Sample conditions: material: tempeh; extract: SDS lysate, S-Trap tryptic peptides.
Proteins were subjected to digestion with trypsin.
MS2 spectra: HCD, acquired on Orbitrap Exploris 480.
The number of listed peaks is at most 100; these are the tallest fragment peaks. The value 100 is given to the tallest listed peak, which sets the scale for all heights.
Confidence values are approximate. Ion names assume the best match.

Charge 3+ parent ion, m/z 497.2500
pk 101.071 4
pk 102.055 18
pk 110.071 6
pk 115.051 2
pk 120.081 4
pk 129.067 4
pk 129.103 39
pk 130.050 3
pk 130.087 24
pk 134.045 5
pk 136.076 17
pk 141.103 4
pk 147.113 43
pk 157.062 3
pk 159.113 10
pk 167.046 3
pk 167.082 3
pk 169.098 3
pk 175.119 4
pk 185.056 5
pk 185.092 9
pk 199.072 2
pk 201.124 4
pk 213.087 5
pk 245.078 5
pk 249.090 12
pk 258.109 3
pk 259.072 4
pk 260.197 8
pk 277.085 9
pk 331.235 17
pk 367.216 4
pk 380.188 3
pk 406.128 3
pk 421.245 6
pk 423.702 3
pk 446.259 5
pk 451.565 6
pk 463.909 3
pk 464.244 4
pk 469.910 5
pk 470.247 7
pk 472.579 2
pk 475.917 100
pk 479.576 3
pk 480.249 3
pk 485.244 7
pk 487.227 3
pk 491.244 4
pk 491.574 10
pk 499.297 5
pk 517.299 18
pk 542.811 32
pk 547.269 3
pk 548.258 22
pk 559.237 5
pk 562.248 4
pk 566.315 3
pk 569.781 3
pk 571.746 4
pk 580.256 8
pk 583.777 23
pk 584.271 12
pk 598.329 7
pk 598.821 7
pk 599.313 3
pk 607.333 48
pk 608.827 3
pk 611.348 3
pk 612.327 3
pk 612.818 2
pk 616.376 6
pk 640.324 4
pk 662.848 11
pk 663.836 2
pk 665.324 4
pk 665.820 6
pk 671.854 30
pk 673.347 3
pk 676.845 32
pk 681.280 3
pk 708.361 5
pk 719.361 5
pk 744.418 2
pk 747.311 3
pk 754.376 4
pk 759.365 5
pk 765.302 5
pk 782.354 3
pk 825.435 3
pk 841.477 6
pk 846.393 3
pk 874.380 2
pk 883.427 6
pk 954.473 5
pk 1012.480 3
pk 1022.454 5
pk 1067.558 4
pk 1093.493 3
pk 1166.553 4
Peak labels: 147.113 -> y1 +K, 260.197 -> y2 +L, 331.235 -> y3 +A, 446.259 -> y4 +D, 517.299 -> y5 +A, 616.376 -> y6 +V, 744.418 -> y8 +GA, 841.477 -> y9 +P, 421.245 -> y9++, 499.297 -> y10++ +R, 542.811 -> y11++ +S, 607.333 -> y12++ +E, 671.854 -> y13++ +E, 277.085 -> b2 +M[+15.9949]E, 406.128 -> b3 +E, 874.380 -> b8, 487.227 -> b9++ +V, 580.256 -> b11++ +AD, 129.103 -> y1-H2O, 130.087 -> y1-NH3, 598.329 -> y12-H2O++, 598.821 -> y12-NH3++, 662.848 -> y13-H2O++, 213.087 -> b2-CH4SO, 259.072 -> b2-H2O, 571.746 -> b11-NH3++, 1166.553 -> b12-CH4SO, 249.090 -> a2, 475.917 -> p-CH4SO+++, 491.244 -> p-H2O+++, 491.574 -> p-NH3+++, 258.109 -> internal ADA, 102.055 -> E immonium
Possible identities:
* M[+15.9949]EESRPGAVADALK (99%)
Modifications: oxidation on M1
Chemical formula: C61H104N18O23S
Calculated monoisotopic mass: 1488.7242 Da
Matched intensity: 59%
Measured neutral mass: 1488.728 Da
Residues the ladder does not order: G7-A8